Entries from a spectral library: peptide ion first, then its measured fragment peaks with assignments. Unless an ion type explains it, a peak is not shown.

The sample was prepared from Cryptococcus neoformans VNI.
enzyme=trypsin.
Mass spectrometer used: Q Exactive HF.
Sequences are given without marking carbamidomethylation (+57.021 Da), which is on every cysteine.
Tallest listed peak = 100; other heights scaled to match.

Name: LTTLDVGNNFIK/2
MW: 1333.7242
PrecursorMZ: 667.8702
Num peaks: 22
72.081 23 imm V
74.061 11 imm T
84.081 5 imm K-NH3
86.097 100 imm L/I
120.081 11 imm F
129.102 15 y1-H2O
130.086 6 y1-NH3
147.113 21 y1
187.144 51 a2
197.128 17 b2-H2O
215.139 51 b2
260.196 6 y2
298.176 42 b3-H2O
312.156 5 TLD-H2O internal
316.187 9 b3
330.166 23 TLD internal
411.260 7 b4-H2O
544.299 6 b5
551.797 5 y10-H2O++
692.372 26 y6
791.440 8 y7
906.467 10 y8
Estimated confidence: 0.99

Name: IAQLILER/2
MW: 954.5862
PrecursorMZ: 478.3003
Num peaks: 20
84.045 8 imm E-H2O
86.097 100 imm L/I
101.071 26 imm Q
102.055 3 imm E
157.133 32 a2
175.119 9 y1
185.128 28 b2
200.103 7 AQ internal
214.155 3 QL-CO internal
242.149 3 QL internal
304.161 7 y2
313.186 23 b3
377.234 19 y6-H2O++
386.238 3 y6++
417.244 20 y3
426.270 5 b4
530.329 22 y4
643.412 22 y5
771.470 11 y6
842.508 5 y7
Estimated confidence: 0.99